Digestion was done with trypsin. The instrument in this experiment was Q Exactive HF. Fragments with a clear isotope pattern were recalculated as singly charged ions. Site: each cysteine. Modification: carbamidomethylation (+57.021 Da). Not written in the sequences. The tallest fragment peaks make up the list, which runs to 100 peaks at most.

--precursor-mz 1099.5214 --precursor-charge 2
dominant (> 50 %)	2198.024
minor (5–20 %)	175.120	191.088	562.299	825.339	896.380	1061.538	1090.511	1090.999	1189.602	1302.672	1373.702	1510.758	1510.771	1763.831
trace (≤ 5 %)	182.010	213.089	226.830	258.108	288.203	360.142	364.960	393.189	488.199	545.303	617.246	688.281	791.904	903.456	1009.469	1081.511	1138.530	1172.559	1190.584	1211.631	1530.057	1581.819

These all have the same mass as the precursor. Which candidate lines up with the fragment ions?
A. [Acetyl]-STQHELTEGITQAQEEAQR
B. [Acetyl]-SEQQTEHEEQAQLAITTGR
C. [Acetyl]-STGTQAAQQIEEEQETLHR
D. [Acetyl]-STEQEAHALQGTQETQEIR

The answer is D.

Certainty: 0.99
Peak annotations: 175.120 = y1; 213.089 = b2-H2O; 258.108 = int EQ; 288.203 = y2; 360.142 = b3; 488.199 = b4; 545.303 = y4; 617.246 = b5; 688.281 = b6; 825.339 = b7; 896.380 = b8; 903.456 = y7; 1009.469 = b9; 1061.538 = y9; 1090.511 = precursor-H2O++; 1090.999 = precursor-NH3++; 1172.559 = y10-NH3; 1189.602 = y10; 1302.672 = y11; 1373.702 = y12; 1510.758 = y13; 1581.819 = y14